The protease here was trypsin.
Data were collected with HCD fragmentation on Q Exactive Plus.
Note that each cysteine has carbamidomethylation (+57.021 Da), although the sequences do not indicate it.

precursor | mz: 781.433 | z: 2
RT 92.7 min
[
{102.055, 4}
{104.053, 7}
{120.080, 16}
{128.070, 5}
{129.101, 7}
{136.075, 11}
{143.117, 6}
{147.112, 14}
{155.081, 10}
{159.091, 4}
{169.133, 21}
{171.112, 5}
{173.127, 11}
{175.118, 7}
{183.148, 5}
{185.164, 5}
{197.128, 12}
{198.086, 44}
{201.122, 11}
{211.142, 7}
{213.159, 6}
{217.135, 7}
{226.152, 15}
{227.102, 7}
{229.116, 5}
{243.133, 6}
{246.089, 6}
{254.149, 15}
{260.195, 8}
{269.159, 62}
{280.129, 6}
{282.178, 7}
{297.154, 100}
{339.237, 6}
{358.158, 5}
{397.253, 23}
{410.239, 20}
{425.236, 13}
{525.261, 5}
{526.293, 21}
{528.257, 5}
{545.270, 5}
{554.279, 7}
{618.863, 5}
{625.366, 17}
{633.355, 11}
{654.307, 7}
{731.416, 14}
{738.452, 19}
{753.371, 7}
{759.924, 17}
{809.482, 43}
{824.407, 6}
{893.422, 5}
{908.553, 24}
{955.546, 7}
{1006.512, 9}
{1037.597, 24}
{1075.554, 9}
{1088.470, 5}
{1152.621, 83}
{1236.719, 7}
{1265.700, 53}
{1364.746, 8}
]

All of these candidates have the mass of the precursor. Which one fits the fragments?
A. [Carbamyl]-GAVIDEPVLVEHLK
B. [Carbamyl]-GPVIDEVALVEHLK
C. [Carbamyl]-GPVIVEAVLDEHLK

It is B, [Carbamyl]-GPVIDEVALVEHLK. Matched fragment ions of the b and y series: 8 for A, 20 for B and 11 for C.

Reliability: 85%
What each peak is: 102.055 E immonium | 129.101 y1-18 | 143.117 int. VA-28 | 147.112 y1 | 169.133 int. PV-28 | 171.112 int. VA | 185.164 int. VI-28 | 197.128 int. PV | 198.086 b2 | 201.122 int. ID-28 | 213.159 int. VI | 229.116 int. ID | 260.195 y2 | 269.159 a3 | 297.154 b3 | 358.158 int. IDE | 397.253 y3 | 410.239 b4 | 425.236 int. PVID | 525.261 b5 | 526.293 y4 | 554.279 int. PVIDE | 625.366 y5 | 633.355 y11^2+ | 654.307 b6 | 731.416 y13^2+ | 738.452 y6 | 753.371 b7 | 809.482 y7 | 824.407 b8 | 908.553 y8 | 1037.597 y9 | 1152.621 y10 | 1265.700 y11